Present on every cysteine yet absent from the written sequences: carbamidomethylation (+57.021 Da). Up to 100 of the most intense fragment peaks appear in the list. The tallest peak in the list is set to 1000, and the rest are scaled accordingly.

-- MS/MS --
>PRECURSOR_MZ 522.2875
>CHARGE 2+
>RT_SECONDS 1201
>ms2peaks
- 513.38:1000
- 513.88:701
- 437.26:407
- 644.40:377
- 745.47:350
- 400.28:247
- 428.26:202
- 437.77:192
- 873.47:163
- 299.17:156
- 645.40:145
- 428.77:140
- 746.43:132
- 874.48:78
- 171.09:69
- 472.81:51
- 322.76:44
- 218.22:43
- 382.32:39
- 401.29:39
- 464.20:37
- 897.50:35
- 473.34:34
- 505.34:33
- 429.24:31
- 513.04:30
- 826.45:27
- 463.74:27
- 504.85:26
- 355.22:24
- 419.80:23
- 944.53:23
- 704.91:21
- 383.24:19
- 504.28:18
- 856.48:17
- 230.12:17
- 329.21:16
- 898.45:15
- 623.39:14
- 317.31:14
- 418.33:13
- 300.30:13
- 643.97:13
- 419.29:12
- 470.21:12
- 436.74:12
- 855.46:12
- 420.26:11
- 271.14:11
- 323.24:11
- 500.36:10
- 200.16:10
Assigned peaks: 171.09 [b2], 218.22 [y2], 299.17 [b3], 322.76 [y6++], 382.32 [b4-H2O], 400.28 [b4], 418.33 [y4], 428.26 [y8-H2O++], 437.26 [y8++], 463.74 [y9-H2O++], 472.81 [y9++], 513.38 [parent-H2O++], 644.40 [y6], 645.40 [y6 isotope], 745.47 [y7], 746.43 [y7 isotope], 826.45 [b8], 873.47 [y8], 874.48 [y8 isotope], 897.50 [b9], 898.45 [b9 isotope], 944.53 [y9]
ID: VAQTPETVAK (99%)
Chemical formula: C45H78N12O16; Theoretical neutral mass: 1042.5659 Da; Bonds covered: 7 of 9; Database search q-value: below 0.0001; Neutral mass: 1042.560 Da; Order not fixed by the main ion series: P5-E6, T7-V8

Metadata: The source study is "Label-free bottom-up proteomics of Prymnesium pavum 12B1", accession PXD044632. The sample was prepared from Prymnesium parvum. Recorded for this sample: strain: 12B1; material: lyophilized cell pellet; extract: tryptic peptides (urea/SDS lysate). Protease used: trypsin. Acquired on Orbitrap Fusion with CID. Fragment masses are of low resolution, good to about 0.5 m/z.